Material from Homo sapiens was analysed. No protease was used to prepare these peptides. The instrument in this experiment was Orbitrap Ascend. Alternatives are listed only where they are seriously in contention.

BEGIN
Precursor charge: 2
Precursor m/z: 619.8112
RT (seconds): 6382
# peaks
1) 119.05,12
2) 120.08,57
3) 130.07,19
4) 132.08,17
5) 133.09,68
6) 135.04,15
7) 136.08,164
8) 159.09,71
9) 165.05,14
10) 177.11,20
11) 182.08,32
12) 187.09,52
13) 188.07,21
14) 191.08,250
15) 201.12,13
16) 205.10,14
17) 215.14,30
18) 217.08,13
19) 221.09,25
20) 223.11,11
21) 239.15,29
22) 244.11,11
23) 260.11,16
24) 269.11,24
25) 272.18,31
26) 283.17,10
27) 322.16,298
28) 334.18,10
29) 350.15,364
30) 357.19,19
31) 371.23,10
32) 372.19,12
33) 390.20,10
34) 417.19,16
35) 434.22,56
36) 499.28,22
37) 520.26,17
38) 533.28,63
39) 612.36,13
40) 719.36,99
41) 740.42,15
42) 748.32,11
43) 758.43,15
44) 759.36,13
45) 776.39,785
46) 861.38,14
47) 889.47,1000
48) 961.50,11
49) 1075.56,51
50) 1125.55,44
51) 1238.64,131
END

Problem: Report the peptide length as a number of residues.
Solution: The peptide has 9 residues.

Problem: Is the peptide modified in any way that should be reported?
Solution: The answer is no.

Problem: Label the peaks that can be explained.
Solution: 434.22 = y3+ +RQM, 533.28 = y4+ +V, 719.36 = y5+ +W, 776.39 = y6+ +G, 889.47 = y7+ +I, 1075.56 = y8+ +W, 350.15 = b2+ +YW, 520.26 = b4+ +IG, 961.50 = b7+ +WVR, 260.11 = y2-H2O+, 417.19 = y3-NH3+, 759.36 = y6-NH3+, 322.16 = a2+, 244.11 = internal GW, 357.19 = internal WIG, 499.28 = internal GWVR, 136.08 = immonium Y, 159.09 = immonium W

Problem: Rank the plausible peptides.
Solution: YWIGWVRQM
Reliability: almost certain